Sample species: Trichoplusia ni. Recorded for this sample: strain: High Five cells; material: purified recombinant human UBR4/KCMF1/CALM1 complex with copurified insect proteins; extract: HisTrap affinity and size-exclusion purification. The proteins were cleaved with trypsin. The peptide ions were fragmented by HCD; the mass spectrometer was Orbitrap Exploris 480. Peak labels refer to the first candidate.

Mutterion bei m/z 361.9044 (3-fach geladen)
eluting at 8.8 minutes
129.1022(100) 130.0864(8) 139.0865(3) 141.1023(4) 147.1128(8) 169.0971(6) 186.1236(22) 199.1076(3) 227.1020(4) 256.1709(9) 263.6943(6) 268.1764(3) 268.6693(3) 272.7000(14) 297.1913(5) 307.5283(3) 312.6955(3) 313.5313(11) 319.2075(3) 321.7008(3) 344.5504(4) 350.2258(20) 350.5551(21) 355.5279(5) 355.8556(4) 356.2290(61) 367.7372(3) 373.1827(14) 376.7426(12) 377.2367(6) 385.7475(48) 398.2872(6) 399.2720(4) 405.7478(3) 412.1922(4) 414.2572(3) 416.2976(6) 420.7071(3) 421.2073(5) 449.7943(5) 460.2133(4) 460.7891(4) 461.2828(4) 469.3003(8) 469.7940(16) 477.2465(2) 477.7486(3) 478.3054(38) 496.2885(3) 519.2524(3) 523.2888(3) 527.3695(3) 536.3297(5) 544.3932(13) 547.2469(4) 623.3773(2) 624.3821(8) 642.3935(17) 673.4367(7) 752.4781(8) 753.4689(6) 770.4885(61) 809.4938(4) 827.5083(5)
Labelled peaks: y1-18 = 129.1022; y1-17 = 130.0864; y1 = 147.1128; b2-17 = 169.0971; b2 = 186.1236; int PE-28 = 199.1076; int PE = 227.1020; y4^2 = 272.7000; b3-17 = 297.1913; y8^3 = 319.2075; precursor-17^3 = 356.2290; y6-18^2 = 376.7426; y6-17^2 = 377.2367; y6^2 = 385.7475; int LRK = 398.2872; y7^2 = 449.7943; b8-17^2 = 460.7891; b8^2 = 469.3003; y8-17^2 = 469.7940; y8^2 = 478.3054; int PELR = 496.2885; b5-17 = 523.2888; y4-17 = 527.3695; y4 = 544.3932; int PELRK = 624.3821; y5 = 673.4367; y6-18 = 752.4781; y6 = 770.4885; b7 = 809.4938
Peptide candidates:
1) KGKPELRKK | secure
PTMs: none
Intensity explained: 71%
Backbone bonds with an ion: 7 of 8
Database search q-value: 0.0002
Source protein: Large ribosomal subunit protein uL14 (LOC113504069, A0A7E5WNQ1)
Location: 67-75
Taxon: Trichoplusia ni
Observed mass: 1082.691 Da